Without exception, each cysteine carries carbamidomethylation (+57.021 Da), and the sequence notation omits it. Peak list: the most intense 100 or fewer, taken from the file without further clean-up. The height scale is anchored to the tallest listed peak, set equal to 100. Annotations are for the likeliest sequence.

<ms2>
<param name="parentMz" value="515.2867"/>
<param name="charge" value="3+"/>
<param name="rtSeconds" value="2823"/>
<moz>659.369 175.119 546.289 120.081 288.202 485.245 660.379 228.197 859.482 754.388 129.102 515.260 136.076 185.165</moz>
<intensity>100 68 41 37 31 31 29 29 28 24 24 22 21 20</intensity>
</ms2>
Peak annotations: y1 175.119 | y2 288.202 | b4 485.245 | y4 546.289 | y5 659.369 | b7-H2O 754.388 | y7 859.482
Rank 1: AREQVTSILEELR (very strong, 99%)
Elemental formula: C65H114N20O23; Error: +1.1 ppm; Matched intensity: 64%; Cleavages seen: 6 of 12; Source protein: Lipopolysaccharide export system ATP-binding protein LptB (CCNA_03714, A0A0H3CCX7); Protein positions: 120-132; Protein's organism: Caulobacter vibrioides; Order taken from the database: A1-Q4, V5-T6, S7-I8

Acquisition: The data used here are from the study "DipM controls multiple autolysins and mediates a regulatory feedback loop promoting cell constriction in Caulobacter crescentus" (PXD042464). The specimen is from Caulobacter vibrioides. Conditions of this sample: strain: NA1000 derivative; material: cells; extract: anti-FLAG co-immunoprecipitation after formaldehyde crosslinking. Protein digestion was performed with trypsin. The mass spectrometer used was Q Exactive Plus, with HCD as the fragmentation method.